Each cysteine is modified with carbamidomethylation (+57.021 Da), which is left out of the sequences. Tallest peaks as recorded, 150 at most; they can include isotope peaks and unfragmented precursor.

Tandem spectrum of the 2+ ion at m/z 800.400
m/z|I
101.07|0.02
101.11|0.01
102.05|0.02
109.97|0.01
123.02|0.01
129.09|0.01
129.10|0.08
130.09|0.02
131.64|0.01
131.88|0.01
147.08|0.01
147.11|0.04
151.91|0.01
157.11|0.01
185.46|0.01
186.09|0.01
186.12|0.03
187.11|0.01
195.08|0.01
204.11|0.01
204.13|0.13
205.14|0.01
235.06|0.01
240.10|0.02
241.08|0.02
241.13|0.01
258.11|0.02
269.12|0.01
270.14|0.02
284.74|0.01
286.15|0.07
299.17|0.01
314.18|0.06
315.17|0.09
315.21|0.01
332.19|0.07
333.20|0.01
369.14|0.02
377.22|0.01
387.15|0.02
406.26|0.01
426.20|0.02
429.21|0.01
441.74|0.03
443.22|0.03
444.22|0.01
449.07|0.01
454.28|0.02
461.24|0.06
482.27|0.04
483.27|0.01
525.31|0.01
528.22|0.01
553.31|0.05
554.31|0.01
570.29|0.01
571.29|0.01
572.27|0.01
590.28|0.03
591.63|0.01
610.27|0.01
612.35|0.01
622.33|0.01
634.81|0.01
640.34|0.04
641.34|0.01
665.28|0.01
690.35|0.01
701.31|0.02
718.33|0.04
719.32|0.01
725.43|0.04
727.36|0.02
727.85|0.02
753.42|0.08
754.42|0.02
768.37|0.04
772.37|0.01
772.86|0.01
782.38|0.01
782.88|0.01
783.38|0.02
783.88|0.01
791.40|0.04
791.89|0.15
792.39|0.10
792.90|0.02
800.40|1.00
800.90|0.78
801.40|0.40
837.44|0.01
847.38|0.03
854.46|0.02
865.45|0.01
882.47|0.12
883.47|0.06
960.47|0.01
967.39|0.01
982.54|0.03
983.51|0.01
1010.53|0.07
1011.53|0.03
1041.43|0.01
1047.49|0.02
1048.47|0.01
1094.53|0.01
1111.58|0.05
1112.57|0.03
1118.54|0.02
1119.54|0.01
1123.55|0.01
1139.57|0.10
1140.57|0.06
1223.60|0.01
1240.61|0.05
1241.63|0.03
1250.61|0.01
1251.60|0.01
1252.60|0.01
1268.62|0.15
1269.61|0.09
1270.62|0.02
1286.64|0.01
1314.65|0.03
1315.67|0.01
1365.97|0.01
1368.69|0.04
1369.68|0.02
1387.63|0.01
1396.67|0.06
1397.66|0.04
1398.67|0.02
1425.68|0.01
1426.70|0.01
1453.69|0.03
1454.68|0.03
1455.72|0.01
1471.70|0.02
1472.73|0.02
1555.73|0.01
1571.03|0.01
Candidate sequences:
1) REPVASLEQEEQGK (almost certain, 99%)
Mods: none
Molecular formula: C66H110N20O26
Monoisotopic mass: 1598.7900 Da
Matched intensity: 87%
Bond coverage: 11 of 13
Matched peaks: y1 +K at 147.11, y2 +G at 204.13, y3 +Q at 332.19, y4 +E at 461.24, y5 +E at 590.28, y6 +Q at 718.33, y7 +E at 847.38, y8 +L at 960.47, y9 +S at 1047.49, y10 +A at 1118.54, y12 +PV at 1314.65, b2 +RE at 286.15, b4 +PV at 482.27, b5 +A at 553.31, b6 +S at 640.34, b7 +L at 753.42, b7++ at 377.22, b8 +E at 882.47, b8++ at 441.74, b9 +Q at 1010.53, b10 +E at 1139.57, b10++ at 570.29, b11 +E at 1268.62, b11++ at 634.81, b12 +Q at 1396.67, b13 +G at 1453.69, b13++ at 727.36, y1-H2O at 129.10, y1-NH3 at 130.09, y2-H2O at 186.12, y2-NH3 at 187.11, y3-H2O at 314.18, y3-NH3 at 315.17, y4-H2O at 443.22, y5-H2O at 572.27, y6-NH3 at 701.31, y13-H2O at 1425.68, b2-NH3 at 269.12, b6-H2O at 622.33, b8-NH3 at 865.45, b11-H2O at 1250.61, b11-NH3 at 1251.60, a4 at 454.28, a7 at 725.43, a9 at 982.54, a10 at 1111.58, a11 at 1240.61, p-H2O++ at 791.40, p-NH3++ at 791.89, p++ at 800.40, int QG at 186.09, int EQ-H2O at 240.10, int EQ at 258.11, int EQE-H2O at 369.14, int EQE at 387.15, immonium Q at 101.07, immonium K at 101.11, immonium E at 102.05, y2 isotope at 205.14, y3 isotope at 333.20, b4 isotope at 483.27, b5 isotope at 554.31, b6 isotope at 641.34, b13++ isotope at 727.85, b7 isotope at 754.42, p-NH3++ isotope at 792.39, p-NH3++ 2nd isotope at 792.90, p++ isotope at 800.90, p++ 2nd isotope at 801.40, b8 isotope at 883.47, b9 isotope at 1011.53, a10 isotope at 1112.57, y10 isotope at 1119.54, b10 isotope at 1140.57, b11-NH3 isotope at 1252.60, b11 isotope at 1269.61, b11 2nd isotope at 1270.62, y12 isotope at 1315.67, y13-H2O isotope at 1426.70, b13 isotope at 1454.68

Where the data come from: Sample conditions: run type: standard. Ions fragmented via HCD. Sample: chemically synthesised peptides.